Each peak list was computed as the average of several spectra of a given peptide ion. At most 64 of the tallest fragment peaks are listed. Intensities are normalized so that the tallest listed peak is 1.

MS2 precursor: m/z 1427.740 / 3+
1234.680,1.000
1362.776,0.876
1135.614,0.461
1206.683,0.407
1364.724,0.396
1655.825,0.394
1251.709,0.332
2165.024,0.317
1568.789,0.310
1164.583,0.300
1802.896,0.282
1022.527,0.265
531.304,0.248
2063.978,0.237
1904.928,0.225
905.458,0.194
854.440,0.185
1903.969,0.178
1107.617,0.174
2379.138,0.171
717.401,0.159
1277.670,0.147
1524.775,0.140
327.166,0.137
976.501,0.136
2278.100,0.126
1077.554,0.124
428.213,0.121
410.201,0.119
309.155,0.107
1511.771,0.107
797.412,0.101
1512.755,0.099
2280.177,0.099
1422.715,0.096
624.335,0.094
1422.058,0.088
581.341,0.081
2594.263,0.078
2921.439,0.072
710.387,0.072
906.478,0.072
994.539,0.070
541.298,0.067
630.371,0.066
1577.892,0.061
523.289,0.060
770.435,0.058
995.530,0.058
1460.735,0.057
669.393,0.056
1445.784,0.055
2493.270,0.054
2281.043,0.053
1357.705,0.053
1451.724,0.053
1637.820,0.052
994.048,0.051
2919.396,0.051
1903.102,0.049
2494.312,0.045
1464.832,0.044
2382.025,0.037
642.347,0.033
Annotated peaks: y4 (531.304); y5 +V (630.371); y6 +S (717.401); y8 +GM (905.458); y9 +A (976.501); y10 +T (1077.554); y11 +S (1164.583); y12 +L (1277.670); y14 +FS (1511.771); y15 +G (1568.789); y16 +S (1655.825); y17 +F (1802.896); y19 +C[+57.0215]T (2063.978); y20 +T (2165.024); y21 +L (2278.100); y22 +T (2379.138); y38+++ (1357.705); b5 (581.341); b6 +E (710.387); b7 +S (797.412); b8 +G (854.440); b10 +PA (1022.527); b11 +L (1135.614); b12 +V (1234.680); b13 +K (1362.776); y16-H2O (1637.820); y27-NH3++ (1451.724); b19-NH3++ (994.048); a10 (994.539); a11 (1107.617); a12 (1206.683); precursor-NH3+++ (1422.058); internal-PTQ-H2O (309.155); internal-PTQ (327.166); internal-PTQT (428.213); internal-PTQTL (541.298); internal-PTQTLT (642.347); a10 13C (995.530); y14 13C (1512.755)
Candidates:
1. Q[-17.0265]VTLRESGPALVKPTQTLTLTC[+57.0215]TFSGFSLSTAGMSVGWIR (99%)
Chemical formula: C190H306N50O58S2; Order not fixed by the main ion series: Q1-V2, T3-R5, P9-A10, P14-L18, C22-T23, F27-S28, G33-M34, G37-R40

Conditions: How were the ions fragmented? By HCD.